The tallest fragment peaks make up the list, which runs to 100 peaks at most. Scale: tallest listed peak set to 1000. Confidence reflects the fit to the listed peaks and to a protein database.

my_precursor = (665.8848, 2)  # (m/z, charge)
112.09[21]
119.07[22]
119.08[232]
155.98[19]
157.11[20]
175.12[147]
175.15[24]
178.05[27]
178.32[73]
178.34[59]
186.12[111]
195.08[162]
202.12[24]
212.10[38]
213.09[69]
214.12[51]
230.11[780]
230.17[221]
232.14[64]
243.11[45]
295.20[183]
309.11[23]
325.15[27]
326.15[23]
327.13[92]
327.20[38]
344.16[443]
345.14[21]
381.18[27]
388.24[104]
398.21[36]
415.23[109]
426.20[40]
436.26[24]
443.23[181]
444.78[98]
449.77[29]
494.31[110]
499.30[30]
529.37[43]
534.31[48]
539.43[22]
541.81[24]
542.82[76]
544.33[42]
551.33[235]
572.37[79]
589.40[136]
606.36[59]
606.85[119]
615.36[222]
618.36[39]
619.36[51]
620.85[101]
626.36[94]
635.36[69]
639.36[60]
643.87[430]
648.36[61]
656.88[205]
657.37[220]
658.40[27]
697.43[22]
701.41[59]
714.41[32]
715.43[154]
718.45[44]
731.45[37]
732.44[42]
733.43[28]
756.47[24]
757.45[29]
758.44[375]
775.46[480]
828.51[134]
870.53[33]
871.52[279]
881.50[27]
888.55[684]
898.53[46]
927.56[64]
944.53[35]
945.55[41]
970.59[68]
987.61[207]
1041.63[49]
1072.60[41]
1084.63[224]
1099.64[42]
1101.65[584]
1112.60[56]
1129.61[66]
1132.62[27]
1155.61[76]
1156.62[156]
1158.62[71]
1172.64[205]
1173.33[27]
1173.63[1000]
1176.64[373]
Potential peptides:
  TQNVLGEK(tmt)GR - 99%
Modifications: a TMT 6/10/11-plex tag on K8; Chemical formula: C53[13C]4H100N17[15N]O18; Monoisotopic mass: 1329.7568 Da; Error: -1.3 ppm; Matched intensity: 60%; Bonds covered: 9 of 9; Protein match: Small ribosomal subunit protein uS3 (RPS3, P23396); Protein positions: 55-64; Species: Homo sapiens; Measured neutral mass: 1329.755 Da; Residues the ladder does not order: none
Matched peaks: 230.11: b2 | 888.55: y6 | 1101.65: y8 | 775.46: y5 | 344.16: b3 | 758.44: y5-NH3 | 871.52: y6-NH3 | 551.33: y8++ | 1084.63: y8-NH3 | 615.36: y9++ | 230.17: cleaved tag | 657.37: prec-NH3++ | 987.61: y7 | 656.88: prec-H2O++ | 443.23: b4 | 175.12: y1 | 589.40: y3 | 606.85: y9-NH3++ | 186.12: int NV-CO | 494.31: y7++ | 415.23: a4 | 388.24: y5++ | 444.78: y6++ | 327.13: b3-NH3 | 572.37: y3-NH3 | 542.82: y8-NH3++ | 213.09: b2-NH3 | 970.59: y7-NH3 | 232.14: y2 | 606.36: y9-H2O++ | 701.41: y4-NH3 | 214.12: int NV | 243.11: int QN | 718.45: y4 | 1099.64: b8 | 544.33: int GEK(tmt) | 426.20: b4-NH3 | 212.10: b2-H2O | 327.20: int NVL | 870.53: y6-H2O | 757.45: y5-H2O | 436.26: y6-NH3++ | 541.81: b8-NH3++ | 202.12: a2 | 326.15: b3-H2O | 112.09: imm R-NH3 | 157.11: y1-H2O

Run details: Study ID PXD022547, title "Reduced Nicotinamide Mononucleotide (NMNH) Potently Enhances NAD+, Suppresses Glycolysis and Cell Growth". The sample was sourced from Homo sapiens. Sample details: material: cultured cells. The peptides result from digestion with trypsin. Fragmentation: HCD; instrument: Orbitrap Fusion Lumos.